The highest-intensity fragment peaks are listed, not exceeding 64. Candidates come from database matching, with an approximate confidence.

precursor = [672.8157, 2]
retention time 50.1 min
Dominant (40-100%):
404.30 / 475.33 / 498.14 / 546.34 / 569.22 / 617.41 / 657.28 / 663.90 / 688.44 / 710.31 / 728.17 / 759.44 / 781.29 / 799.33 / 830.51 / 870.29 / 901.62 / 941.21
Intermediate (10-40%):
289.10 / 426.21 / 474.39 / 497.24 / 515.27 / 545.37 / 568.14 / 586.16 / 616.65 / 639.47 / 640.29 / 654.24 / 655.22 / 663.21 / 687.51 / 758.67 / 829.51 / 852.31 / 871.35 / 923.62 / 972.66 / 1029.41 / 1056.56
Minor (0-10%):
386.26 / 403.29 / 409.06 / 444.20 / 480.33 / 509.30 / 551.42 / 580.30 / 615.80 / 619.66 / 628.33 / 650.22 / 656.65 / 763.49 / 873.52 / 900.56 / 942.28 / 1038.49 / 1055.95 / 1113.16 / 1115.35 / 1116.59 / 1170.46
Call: GGNSGAAAAAAAADGGR
Conf.: very strong, 99%
Not ruled out: none close
PTMs: none
Precursor mass error: -0.7 ppm
Intensity explained: 62%
Bonds covered: 14 of 16
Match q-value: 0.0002
Protein match: Major ampullate spidroin 3B variant 3 (MaSp3B3, A0A8X6WIM3)
Neutral mass: 1343.617 Da
Explained peaks: y(3) at 289.10 | y(4) at 404.30 | y(5) at 475.33 | y(6) at 546.34 | y(7) at 617.41 | y(8) at 688.44 | y(9) at 759.44 | y(10) at 830.51 | y(11) at 901.62 | y(12) at 972.66 | y(13) at 1029.41 | y(14) at 1116.59 | y(15)²⁺ at 615.80 | b(6) at 444.20 | b(7) at 515.27 | b(8) at 586.16 | b(9) at 657.28 | b(11) at 799.33 | b(12) at 870.29 | b(14) at 1056.56 | b(16) at 1170.46 | y(4)-H2O at 386.26 | b(6)-H2O at 426.21 | b(7)-H2O at 497.24 | b(9)-H2O at 639.47 | b(13)-H2O at 923.62 | b(14)-H2O at 1038.49 | prec-H2O²⁺ at 663.90 | b(12) 13C at 871.35

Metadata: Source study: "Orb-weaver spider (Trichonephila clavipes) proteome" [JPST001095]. The sample was taken from Trichonephila clavipes. Experimental condition: material: dragline silk. Enzyme used for proteolysis: trypsin. Recorded on LTQ Orbitrap. Low-resolution MS/MS; allow 0.5 m/z on fragment masses.